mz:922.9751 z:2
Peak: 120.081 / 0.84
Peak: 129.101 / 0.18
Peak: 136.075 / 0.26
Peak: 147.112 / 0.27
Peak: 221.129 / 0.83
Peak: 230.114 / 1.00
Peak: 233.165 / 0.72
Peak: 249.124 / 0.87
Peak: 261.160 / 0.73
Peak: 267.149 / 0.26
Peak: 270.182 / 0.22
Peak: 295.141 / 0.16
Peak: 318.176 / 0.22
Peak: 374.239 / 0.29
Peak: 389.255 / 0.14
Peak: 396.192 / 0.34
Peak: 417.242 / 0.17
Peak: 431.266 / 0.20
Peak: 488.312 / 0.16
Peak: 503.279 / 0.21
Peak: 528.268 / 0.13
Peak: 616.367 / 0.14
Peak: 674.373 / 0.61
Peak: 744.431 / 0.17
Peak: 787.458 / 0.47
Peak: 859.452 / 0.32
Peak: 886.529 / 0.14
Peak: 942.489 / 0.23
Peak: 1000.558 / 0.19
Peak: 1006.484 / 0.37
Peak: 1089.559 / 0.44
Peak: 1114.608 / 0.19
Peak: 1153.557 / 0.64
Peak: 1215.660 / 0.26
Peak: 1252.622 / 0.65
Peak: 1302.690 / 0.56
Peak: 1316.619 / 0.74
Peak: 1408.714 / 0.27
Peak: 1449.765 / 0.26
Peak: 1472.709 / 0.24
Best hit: TFFFSTNNVIGEIDIK 99%
Modified residues: none
Molecular formula: C86H129N19O26
Bond coverage: 11 of 15
Precursor neutral mass: 1843.936 Da
Explained peaks:
F immonium	120.08
y1-H2O	129.10
y1	147.11
a2	221.13
b2	249.12
int. VIG	270.18
b3	396.19
y4	488.31
y6	674.37
y7	787.46
y8	886.53
y9	1000.56
y10	1114.61
b10-H2O	1153.56
y11	1215.66
y12	1302.69
y13	1449.77

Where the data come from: Protease used: trypsin.